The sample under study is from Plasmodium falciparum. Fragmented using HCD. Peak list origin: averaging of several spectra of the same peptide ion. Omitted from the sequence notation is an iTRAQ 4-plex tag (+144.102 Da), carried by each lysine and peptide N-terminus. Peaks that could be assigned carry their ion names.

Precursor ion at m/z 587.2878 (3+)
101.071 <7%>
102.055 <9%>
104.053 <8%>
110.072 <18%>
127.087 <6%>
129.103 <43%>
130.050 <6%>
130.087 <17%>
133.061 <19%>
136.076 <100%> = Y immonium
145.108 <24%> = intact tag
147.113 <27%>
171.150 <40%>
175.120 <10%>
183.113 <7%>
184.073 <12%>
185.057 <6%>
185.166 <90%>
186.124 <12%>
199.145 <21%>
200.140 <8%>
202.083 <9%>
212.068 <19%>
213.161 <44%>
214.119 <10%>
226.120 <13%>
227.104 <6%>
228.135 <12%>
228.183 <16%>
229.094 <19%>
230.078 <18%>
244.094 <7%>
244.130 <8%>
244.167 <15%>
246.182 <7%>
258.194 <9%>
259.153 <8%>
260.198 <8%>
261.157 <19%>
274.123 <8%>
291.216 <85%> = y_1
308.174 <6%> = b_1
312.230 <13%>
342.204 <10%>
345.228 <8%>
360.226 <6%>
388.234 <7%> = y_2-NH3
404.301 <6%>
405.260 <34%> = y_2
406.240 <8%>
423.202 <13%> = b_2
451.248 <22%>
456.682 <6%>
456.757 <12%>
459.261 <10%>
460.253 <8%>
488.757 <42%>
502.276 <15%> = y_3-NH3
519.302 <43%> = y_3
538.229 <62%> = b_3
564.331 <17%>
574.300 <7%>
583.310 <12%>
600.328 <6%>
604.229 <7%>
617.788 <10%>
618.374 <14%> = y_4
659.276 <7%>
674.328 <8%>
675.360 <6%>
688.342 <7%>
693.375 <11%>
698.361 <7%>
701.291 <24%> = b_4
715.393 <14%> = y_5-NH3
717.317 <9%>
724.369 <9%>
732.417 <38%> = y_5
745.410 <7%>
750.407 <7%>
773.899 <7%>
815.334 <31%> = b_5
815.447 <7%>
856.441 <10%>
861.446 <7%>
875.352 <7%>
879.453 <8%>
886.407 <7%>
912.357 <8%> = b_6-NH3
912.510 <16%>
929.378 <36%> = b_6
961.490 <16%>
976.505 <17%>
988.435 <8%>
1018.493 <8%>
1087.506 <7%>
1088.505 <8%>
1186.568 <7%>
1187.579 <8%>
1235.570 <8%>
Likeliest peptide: YDDYNNVNVNNK
Reliability: almost certain
Formula: C70[13C]6H114N20[15N]2O26
Monoisotopic mass: 1758.8417 Da
Explained intensity: 34%
Bond coverage: 11 of 11